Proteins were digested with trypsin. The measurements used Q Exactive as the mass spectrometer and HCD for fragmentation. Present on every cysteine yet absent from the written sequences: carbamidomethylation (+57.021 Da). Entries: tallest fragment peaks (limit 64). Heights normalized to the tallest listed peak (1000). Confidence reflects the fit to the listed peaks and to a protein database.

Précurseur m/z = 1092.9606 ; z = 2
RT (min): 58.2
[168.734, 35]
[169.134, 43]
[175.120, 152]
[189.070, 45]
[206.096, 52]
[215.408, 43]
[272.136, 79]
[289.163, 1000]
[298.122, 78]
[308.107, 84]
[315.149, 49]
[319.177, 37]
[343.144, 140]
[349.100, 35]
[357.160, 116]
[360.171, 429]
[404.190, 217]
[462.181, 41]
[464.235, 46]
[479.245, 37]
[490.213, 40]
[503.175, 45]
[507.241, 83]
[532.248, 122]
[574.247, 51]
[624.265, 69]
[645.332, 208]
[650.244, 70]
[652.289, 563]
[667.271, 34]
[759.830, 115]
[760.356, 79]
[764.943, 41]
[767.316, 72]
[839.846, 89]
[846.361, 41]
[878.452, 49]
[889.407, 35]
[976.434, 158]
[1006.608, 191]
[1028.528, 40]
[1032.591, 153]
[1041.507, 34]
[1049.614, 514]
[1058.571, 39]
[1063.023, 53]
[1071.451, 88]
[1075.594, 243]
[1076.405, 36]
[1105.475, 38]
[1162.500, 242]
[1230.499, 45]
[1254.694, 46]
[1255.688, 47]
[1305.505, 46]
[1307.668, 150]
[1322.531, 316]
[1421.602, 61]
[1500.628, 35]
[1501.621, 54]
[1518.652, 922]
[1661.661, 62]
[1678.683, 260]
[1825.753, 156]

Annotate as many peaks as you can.
175.120  y1 +R
289.163  y2 +N
404.190  y3 +D
532.248  y4 +Q
645.332  y5 +I
760.356  y6 +D
889.407  y7 +E
976.434  y8 +S
1105.475  y9 +E
1162.500  y10 +G
1322.531  y11 +C
1421.602  y12 +V
1518.652  y13 +P
759.830  y13++
1678.683  y14 +C
839.846  y14++
1825.753  y15 +F
189.070  b2 +GM
360.171  b3 +K(+43.01)
507.241  b4 +F
667.271  b5 +C
272.136  y2-NH3
1305.505  y11-NH3
1501.621  y13-NH3
1661.661  y14-NH3
343.144  b3-NH3
490.213  b4-NH3
650.244  b5-NH3
846.361  b7-NH3
479.245  a4
308.107  int. FC
319.177  int. K(+43.01)F
357.160  int. CPV

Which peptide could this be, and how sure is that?
GMK(+43.01)FCPVCGESEDIQDNR
Confidence: fairly confident

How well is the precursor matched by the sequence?
The calculated value is m/z 1092.9590, and the resulting error is +1.5 ppm.

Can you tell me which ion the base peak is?
What appears at m/z 289.163 is y2, namely the last 2 residues (NR), charge 1+.